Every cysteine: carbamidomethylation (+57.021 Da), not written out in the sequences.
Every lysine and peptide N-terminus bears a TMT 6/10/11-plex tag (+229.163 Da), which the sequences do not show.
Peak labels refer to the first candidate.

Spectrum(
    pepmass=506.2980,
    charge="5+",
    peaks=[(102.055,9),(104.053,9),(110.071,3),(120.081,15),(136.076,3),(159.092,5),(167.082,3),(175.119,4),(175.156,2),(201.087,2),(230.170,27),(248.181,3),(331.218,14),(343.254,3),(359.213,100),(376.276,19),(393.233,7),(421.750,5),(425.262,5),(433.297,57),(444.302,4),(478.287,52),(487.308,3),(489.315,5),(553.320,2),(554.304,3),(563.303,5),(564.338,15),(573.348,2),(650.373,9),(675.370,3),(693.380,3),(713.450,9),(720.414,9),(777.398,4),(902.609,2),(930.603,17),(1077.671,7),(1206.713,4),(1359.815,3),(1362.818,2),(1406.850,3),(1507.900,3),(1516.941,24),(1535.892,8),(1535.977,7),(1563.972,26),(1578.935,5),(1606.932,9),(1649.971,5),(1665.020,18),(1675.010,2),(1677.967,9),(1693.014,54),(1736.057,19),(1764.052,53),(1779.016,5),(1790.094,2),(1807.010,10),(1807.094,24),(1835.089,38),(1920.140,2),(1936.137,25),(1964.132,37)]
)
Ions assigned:
433.30: y2
1693.01: b8
1764.05: b9
1835.09: b10
1964.13: b11
230.17: cleaved tag
1563.97: b7
1936.14: a11
1807.09: a10
1736.06: a9
376.28: y1
1665.02: a8
930.60: b4
120.08: immonium F
564.34: y3
331.22: b1
104.05: immonium M
102.06: immonium E
1077.67: b5
1535.98: a7
1206.71: b6
444.30: b2
675.37: y4-H2O
487.31: EK internal
693.38: y4
201.09: EA internal
902.61: a4
573.35: b3
1675.01: b8-H2O
Possible sequences: {"TIEKFEKEAAEMGK": "99%"}
Calculated mass: 2526.4539 Da
Bond coverage: 13 of 13
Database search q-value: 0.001
Observed mass: 2526.454 Da
Residues the ladder does not order: none

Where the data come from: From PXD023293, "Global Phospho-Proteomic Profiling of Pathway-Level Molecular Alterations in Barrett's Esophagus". The sample material stems from Homo sapiens. Recorded for this sample: material: esophageal biopsy; multiplexed: Barrett's esophagus, paired adjacent normal and non-Barrett's control biopsies. The protein sample was treated with trypsin for digestion. The instrument used was Q Exactive HF-X. The software merged each recognised isotope cluster into one peak at charge 1.